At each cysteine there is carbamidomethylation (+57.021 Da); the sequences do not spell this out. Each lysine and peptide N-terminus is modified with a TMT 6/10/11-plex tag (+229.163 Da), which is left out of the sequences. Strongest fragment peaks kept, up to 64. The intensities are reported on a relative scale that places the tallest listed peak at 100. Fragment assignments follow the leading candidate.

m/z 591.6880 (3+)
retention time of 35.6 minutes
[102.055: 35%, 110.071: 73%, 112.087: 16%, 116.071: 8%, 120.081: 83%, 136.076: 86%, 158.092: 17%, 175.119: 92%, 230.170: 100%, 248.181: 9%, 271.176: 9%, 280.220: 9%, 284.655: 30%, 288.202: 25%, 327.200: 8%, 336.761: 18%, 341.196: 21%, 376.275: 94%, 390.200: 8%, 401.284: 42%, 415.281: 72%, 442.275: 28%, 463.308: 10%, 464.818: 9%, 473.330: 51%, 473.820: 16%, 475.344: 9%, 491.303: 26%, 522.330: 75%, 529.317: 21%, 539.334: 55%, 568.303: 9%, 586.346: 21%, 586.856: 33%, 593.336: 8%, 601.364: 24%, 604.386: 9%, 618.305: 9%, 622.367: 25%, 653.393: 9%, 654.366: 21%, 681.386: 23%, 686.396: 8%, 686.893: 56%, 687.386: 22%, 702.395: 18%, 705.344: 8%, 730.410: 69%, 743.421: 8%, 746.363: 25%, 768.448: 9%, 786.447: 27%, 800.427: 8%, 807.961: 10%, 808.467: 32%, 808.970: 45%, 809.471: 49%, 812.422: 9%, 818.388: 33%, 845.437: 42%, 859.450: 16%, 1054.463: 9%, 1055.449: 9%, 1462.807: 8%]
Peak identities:
175.119  y1 +R
288.202  y2 +L
401.284  y3 +L
601.364  y5 +AE
730.410  y6 +E
845.437  y7 +N(+0.98)
415.281  b3(2+) +KLE
464.818  b4(2+) +V
522.330  b5(2+) +N(+0.98)
586.856  b6(2+) +E
622.367  b7(2+) +A
686.893  b8(2+) +E
743.421  b9(2+) +L
158.092  y1-NH3
271.176  y2-NH3
102.055  imm. E
112.087  imm. R-NH3
230.170  cleaved tag
Rank 1: KLEVN(+0.98)EAELLR, 99%
PTMs: deamidation on N5
Elemental formula: C73[13C]8H139N17[15N]2O24
Intensity explained: 40%
Residues whose order the peaks leave open: K1-E3

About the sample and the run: This sample is of Homo sapiens origin. Sample details: run type: fraction series; material: synovial tissue; mixed groups: rheumatoid arthritis pools and osteoarthritis pools; extract: high pH reversed-phase peptide fraction. The protease here was trypsin. The instrument in this experiment was Q Exactive; ions were fragmented by HCD.